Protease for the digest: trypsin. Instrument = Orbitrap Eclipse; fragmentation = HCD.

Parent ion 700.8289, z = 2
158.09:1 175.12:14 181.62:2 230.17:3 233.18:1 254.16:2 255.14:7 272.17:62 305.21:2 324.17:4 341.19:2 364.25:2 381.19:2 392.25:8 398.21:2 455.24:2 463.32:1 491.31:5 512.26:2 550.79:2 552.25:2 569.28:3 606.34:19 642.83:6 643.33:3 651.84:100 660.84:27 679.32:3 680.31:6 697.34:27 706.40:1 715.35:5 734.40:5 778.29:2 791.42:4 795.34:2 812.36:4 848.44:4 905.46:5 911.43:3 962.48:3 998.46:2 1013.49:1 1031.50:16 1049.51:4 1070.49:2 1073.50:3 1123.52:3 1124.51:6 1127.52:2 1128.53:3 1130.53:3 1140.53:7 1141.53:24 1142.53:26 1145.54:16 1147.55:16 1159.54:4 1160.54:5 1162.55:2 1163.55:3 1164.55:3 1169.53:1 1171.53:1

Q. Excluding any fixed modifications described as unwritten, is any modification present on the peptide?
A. Yes, report a TMTpro tag on the N-terminus and phosphorylation on S9.

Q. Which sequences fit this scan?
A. (tmtpro)-SVDQGGGGS(ph)PR
Estimated probability: 99%
Next best: none close

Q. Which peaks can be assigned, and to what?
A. 158.09 y1-NH3, 175.12 y1, 254.16 y2-H2O, 255.14 y2-NH3, 272.17 y2, 305.21 whole tag, 341.19 y3-H3PO4, 364.25 a1, 392.25 b1, 398.21 y4-H3PO4, 455.24 y5-H3PO4, 463.32 a2, 491.31 b2, 512.26 y6-H3PO4, 569.28 y7-H3PO4, 606.34 b3, 651.84 parent-H3PO4++, 697.34 y8-H3PO4, 706.40 a4, 734.40 b4, 778.29 y8-NH3, 791.42 b5, 812.36 y9-H3PO4, 848.44 b6, 905.46 b7, 911.43 y10-H3PO4, 962.48 b8, 1031.50 b9-H3PO4

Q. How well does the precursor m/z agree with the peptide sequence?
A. Taking 700.8282 as the calculated m/z, the error equals +1.1 ppm.